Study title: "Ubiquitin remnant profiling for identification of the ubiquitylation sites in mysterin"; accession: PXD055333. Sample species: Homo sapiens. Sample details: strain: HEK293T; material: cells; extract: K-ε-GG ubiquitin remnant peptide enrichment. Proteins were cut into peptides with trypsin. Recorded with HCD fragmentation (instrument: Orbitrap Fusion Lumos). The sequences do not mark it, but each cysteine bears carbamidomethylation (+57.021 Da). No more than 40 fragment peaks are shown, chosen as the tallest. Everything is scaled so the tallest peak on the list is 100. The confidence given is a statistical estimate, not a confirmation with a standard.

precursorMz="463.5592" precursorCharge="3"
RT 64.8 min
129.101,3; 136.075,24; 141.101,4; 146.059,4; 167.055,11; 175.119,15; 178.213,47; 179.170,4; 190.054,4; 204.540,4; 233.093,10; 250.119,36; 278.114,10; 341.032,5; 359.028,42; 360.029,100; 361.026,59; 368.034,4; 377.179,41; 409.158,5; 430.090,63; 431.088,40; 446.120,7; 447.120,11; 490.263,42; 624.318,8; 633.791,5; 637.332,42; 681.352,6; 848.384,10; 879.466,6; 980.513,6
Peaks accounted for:
m/z 136.075: imm. Y
m/z 175.119: y1
m/z 250.119: a2
m/z 278.114: b2
m/z 377.179: y3
m/z 409.158: b3
m/z 490.263: y4
m/z 637.332: y5
m/z 879.466: y6
m/z 980.513: y7
First choice: NYMTK(+114.04)FLSDR
How sure: almost certain
Calculated monoisotopic mass: 1387.6554 Da
Bond coverage: 7 of 9
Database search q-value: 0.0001
From protein: Cystathionine beta-synthase (CBS, P35520)
Organism: Homo sapiens
Neutral mass: 1387.656 Da
Residues the ladder does not order: N1-Y2, S8-D9